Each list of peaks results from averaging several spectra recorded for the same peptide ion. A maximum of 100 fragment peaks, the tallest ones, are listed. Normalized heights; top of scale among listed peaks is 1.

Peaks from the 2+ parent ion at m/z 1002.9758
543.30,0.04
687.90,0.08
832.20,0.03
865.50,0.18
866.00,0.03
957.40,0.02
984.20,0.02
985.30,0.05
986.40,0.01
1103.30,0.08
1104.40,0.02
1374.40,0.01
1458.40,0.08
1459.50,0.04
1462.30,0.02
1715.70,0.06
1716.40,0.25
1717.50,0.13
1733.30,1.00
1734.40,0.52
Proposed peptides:
* C[+57.0215]DILEPGTLQGYDRDPR (0.90)
Explained intensity: 86%
Protein: Glutamine synthetase (glnA, P0A9C5)
Organism: Escherichia coli
Assigned peaks: 543.30 -> y4 | 687.90 -> y12++ | 865.50 -> y15++ | 1374.40 -> y12 | 1462.30 -> b13 | 1715.70 -> b15-H2O | 1716.40 -> b15-NH3 | 1717.50 -> b15-NH3 M+1 | 1733.30 -> b15 | 1734.40 -> b15 M+1

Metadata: The biological source of the sample is Escherichia coli. The fragments were produced by CID. Fragment tolerance: 0.5 m/z.